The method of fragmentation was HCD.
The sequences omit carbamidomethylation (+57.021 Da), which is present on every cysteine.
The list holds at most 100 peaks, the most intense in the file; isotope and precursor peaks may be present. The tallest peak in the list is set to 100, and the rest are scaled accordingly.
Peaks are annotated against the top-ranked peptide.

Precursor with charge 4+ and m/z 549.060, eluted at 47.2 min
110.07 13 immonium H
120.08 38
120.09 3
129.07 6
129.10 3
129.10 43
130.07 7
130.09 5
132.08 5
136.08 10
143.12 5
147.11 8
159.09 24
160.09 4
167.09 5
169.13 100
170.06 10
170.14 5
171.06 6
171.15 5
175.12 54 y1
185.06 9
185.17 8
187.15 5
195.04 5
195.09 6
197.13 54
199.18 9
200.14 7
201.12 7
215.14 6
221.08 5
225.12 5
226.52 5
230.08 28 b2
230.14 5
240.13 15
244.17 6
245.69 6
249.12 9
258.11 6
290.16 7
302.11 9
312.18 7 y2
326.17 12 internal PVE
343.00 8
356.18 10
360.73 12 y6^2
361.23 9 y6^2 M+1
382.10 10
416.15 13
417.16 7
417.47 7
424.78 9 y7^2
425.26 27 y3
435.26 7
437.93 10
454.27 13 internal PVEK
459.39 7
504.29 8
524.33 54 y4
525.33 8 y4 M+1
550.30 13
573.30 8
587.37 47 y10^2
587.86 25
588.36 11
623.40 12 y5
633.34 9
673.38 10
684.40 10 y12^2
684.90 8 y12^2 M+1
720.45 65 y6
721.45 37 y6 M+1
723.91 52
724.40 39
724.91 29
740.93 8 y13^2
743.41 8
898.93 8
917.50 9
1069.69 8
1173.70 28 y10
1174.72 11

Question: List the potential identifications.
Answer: {"DNIQELLGHPVEKPVVLHR": 0.99}